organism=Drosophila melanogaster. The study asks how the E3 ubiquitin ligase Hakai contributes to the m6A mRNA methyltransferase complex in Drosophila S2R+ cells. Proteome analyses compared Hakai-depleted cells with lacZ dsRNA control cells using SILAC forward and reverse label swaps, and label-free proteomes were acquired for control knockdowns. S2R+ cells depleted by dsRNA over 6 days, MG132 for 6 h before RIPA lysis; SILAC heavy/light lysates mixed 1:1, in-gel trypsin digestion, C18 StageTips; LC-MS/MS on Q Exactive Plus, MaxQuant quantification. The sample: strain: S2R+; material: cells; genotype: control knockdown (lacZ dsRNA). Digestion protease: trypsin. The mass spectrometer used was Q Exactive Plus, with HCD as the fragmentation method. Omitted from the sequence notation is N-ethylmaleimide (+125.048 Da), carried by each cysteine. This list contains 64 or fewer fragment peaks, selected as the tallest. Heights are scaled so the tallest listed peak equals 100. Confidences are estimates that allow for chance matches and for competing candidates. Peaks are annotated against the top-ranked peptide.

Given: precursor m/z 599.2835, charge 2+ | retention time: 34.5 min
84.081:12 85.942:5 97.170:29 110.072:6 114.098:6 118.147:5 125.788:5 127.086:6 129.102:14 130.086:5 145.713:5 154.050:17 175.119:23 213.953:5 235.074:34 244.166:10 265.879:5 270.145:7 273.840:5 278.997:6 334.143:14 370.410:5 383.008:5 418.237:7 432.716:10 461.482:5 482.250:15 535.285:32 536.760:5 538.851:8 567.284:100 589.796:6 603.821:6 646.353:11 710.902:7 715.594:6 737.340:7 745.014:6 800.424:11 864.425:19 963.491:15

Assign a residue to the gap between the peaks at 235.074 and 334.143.
The separation is 99.069, consistent with valine (V) at residue mass 99.068.

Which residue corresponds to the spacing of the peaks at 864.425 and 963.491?
Observed difference: 99.066. Matching residue: valine (V). Residue mass: 99.068.

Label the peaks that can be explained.
y1 175.119; y3 418.237; y5 646.353; y7 864.425; y7++ 432.716; y8 963.491; y8++ 482.250; b2 235.074; b3 334.143; y7-CH4SO 800.424; b3-CH4SO 270.145; p-CH4SO++ 567.284; imm(K-NH3) 84.081

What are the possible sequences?
SM[+15.9949]VAM[+15.9949]LDKDR
P(correct): 99%

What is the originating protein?
Calpain-B (CalpB, Q9VT65), residues 803 to 812.

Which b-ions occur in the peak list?
b2 and b3.

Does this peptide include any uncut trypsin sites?
1; cleavage was missed after K8.

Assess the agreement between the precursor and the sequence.
That is an error of -0.4 ppm, since the calculated m/z is 599.2837.